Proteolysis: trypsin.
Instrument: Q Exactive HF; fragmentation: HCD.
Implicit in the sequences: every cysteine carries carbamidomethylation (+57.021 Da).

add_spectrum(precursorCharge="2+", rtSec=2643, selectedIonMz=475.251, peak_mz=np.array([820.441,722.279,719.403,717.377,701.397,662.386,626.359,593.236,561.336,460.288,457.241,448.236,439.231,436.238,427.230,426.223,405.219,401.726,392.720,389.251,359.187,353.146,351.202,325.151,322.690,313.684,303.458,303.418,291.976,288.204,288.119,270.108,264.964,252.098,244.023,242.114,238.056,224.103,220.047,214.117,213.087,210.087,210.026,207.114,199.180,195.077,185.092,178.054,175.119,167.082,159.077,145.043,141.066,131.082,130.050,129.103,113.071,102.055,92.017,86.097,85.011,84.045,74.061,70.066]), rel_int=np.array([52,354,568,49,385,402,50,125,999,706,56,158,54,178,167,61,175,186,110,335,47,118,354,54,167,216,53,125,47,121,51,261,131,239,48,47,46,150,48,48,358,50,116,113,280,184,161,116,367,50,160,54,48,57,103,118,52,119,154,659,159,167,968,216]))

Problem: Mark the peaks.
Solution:
mz,ion
175.119,y1+
288.204,y2+
389.251,y3+
460.288,y4+
561.336,y5+
662.386,y6+
719.403,y7+
130.050,b1+
288.119,b3+
322.690,y6-H2O++
701.397,y7-H2O+
351.202,y7-H2O++
401.726,y8-H2O++
213.087,b2-H2O+
270.108,b3-H2O+
102.055,a1+
131.082,internal TG-CO
141.066,internal TG-H2O
159.077,internal TG
74.061,imm(T)
86.097,imm(L/I)

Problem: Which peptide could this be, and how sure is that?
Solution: [Acetyl]-STGTTATIR, 99%

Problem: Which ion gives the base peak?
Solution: At m/z 561.336 the ion is y5+, which denotes the last 5 residues (TATIR), charge 1+.